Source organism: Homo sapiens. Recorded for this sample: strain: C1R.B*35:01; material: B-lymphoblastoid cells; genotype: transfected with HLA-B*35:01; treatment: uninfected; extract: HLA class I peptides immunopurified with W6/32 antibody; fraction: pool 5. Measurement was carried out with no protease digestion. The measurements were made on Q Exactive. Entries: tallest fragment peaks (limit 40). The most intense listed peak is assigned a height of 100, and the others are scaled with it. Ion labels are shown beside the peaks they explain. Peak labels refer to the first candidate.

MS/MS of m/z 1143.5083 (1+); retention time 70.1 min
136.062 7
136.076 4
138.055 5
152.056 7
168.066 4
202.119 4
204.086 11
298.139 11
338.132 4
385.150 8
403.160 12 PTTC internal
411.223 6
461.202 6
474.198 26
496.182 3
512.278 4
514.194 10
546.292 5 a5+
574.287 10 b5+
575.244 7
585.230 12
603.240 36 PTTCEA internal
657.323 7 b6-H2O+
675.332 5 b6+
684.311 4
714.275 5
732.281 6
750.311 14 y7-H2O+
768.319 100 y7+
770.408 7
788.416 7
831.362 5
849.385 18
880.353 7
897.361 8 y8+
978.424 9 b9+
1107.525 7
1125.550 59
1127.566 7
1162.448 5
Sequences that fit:
1. VFEPTTCEAF 98%
Mods: none; Matched intensity: 43%; Protein match: Transient receptor potential cation channel subfamily V member 5 (TRPV5, Q9NQA5); Protein's organism: Homo sapiens; Measured neutral mass: 1142.501 Da; Residues whose order the peaks leave open: V1-F2, P4-T5, C7-A9